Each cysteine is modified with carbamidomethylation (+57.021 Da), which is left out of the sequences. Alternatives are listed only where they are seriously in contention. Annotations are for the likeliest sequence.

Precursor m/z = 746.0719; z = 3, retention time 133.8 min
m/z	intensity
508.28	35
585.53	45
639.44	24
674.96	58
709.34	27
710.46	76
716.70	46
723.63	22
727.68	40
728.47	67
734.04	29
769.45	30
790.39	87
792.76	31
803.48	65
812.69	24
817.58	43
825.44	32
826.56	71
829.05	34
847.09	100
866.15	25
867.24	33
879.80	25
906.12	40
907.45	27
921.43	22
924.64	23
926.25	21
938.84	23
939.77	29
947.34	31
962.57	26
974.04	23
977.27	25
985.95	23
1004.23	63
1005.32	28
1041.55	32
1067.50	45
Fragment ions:
y8: 826.56
y9: 939.77
y13^2: 674.96
y14^2: 710.46
y16^2: 847.09
b7: 817.58
b11^2: 585.53
b17^2: 906.12
b20^2: 1041.55
b6-H2O: 639.44
y15^2 or b15-H2O^2: 790.39
Best match: EVESVICAPAIQLDALTTAVK[Label:13C(6)15N(2)]
Conf.: 90%
Modifications: a heavy SILAC label on K21
Theoretical neutral mass: 2235.1912 Da
Precursor mass error: +1.2 ppm
Explained intensity: 39%
Source protein: Triosephosphate isomerase (tpiA, A6QF83)
Location: 34-54
Protein's organism: Staphylococcus aureus
Neutral mass: 2235.194 Da
Order not shown by the fragments: E1-V5, I6-C7, P9-I11, D14-T17, T18-V20

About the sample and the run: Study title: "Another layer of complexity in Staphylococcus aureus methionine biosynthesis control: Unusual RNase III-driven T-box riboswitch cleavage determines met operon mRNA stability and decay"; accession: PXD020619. The sample was taken from Staphylococcus aureus subsp. aureus str. Newman. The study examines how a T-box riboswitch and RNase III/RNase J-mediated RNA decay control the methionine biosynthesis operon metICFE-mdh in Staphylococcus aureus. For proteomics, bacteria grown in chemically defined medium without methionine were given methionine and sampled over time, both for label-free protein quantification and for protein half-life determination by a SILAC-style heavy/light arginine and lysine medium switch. Digestion enzyme: trypsin. The spectra were recorded with CID fragmentation. MS2 resolution: low (0.5 m/z tolerance).